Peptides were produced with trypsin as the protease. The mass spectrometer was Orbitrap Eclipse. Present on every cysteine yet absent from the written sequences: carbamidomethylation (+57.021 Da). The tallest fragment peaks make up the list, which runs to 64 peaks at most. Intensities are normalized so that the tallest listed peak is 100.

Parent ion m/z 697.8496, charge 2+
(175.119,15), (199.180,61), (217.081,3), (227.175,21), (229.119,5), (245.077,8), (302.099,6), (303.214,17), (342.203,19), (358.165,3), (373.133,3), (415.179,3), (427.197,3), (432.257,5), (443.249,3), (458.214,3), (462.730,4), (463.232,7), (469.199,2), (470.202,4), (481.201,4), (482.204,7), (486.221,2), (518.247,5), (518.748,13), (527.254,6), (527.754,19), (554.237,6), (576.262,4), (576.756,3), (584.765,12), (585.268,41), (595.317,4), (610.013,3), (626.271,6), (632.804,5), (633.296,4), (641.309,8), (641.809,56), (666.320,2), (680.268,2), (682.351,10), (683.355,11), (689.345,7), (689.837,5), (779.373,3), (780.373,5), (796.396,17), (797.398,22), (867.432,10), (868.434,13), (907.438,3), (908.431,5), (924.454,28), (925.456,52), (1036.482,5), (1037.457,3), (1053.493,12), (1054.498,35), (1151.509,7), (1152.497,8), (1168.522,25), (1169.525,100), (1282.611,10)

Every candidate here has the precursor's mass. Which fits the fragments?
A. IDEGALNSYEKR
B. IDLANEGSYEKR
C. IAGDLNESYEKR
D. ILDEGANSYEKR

D (ILDEGANSYEKR).

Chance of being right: 99%
Peak assignments: y1 = 175.119 | a2 = 199.180 | DE-CO internal = 217.081 | b2 = 227.175 | LD internal = 229.119 | DE internal = 245.077 | DEG internal = 302.099 | y2 = 303.214 | b3 = 342.203 | DEGA internal = 373.133 | LDEG internal = 415.179 | y3 = 432.257 | y8++ = 462.730 | y9-H2O++ = 518.247 | y9++ = 527.254 | y10++ = 584.765 | y4 = 595.317 | y11++ = 641.309 | y5 = 682.351 | y6-NH3 = 779.373 | y6 = 796.396 | y7 = 867.432 | y8 = 924.454 | y9 = 1053.493 | y10 = 1168.522